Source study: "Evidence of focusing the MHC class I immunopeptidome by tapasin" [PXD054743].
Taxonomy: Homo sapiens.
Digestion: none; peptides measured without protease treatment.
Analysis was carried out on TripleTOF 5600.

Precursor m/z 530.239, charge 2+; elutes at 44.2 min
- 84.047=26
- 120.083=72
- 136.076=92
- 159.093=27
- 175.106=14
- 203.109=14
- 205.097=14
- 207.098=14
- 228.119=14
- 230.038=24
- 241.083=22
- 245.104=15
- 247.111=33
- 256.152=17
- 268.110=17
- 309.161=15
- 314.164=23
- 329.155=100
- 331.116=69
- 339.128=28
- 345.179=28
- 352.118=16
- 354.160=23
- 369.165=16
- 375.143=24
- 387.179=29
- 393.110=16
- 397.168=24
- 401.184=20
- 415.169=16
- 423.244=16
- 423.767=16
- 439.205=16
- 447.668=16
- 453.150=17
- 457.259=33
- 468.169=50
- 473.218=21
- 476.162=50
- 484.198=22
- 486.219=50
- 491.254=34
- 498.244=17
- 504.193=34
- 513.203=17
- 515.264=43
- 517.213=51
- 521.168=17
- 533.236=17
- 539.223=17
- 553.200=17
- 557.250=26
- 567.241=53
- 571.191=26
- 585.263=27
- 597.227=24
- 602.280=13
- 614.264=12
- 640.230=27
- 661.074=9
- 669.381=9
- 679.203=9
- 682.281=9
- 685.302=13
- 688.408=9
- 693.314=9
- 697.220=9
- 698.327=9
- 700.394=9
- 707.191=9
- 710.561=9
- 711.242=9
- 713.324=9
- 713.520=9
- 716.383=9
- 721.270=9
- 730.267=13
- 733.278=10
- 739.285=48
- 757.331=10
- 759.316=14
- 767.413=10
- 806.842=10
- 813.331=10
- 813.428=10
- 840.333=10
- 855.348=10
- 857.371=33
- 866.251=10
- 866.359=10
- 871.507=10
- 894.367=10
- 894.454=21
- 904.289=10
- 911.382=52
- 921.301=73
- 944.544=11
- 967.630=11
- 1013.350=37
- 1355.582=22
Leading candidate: EESSAVQYF - 0.80
Precursor neutral mass: 1058.463 Da
Fragment ions: 329.155 = y2 +YF; 504.193 = b5; 894.367 = b8 +VQY; 241.083 = b2-H2O; 585.263 = b6-H2O; 713.324 = b7-H2O; 120.083 = imm F; 136.076 = imm Y